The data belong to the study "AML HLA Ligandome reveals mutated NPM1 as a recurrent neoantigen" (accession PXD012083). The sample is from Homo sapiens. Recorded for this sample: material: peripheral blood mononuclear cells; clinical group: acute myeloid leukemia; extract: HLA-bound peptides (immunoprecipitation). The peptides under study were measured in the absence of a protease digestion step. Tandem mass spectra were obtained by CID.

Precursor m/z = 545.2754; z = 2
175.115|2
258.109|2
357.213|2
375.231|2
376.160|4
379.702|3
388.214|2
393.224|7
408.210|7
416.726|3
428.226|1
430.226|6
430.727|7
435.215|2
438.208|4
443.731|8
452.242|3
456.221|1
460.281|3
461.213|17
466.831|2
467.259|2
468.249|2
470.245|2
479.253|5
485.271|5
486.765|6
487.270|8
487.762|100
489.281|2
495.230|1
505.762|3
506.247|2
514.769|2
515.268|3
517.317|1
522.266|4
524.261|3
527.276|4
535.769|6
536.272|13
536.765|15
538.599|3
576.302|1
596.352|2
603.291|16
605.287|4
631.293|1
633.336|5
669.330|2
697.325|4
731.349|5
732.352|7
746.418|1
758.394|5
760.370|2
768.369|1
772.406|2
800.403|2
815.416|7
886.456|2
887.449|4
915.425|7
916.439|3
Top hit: DAAGPREAFR
Match confidence: 99%
Elemental formula: C46H72N16O15 | Calculated monoisotopic mass: 1088.5363 Da | Precursor mass error: -0.1 ppm | Share of listed intensity explained: 55% | Backbone bonds with an ion: 8 of 9 | Protein match: SCAN domain-containing protein 1 (SCAND1, P57086) | Organism: Homo sapiens | Neutral mass: 1088.536 Da | Residues whose order the peaks leave open: P5-R6
Ion assignments: y9 2+ = 487.76 | precursor-NH3 2+ = 536.77 | precursor-H2O 2+ = 536.27 | y8-NH3 2+ = 443.73 | y7-NH3 2+ = 408.21 | b9 = 915.43 | y3 = 393.22 | y7-NH3 = 815.42 | y9-NH3 2+ = 479.25 | y6-NH3 = 758.39 | b7 = 697.33 | y4 = 522.27 | y8 2+ = 452.24 | y6-NH3 2+ = 379.70 | y7 2+ = 416.73 | y6 2+ = 388.21 | a7 = 669.33 | y8-NH3 = 886.46 | b3 = 258.11 | b8 = 768.37
Likely co-fragmented peptide: DLKQPMAER (2+), giving b3 = 357.21 | b4 = 485.27 | y5 = 603.29 | y6 = 731.35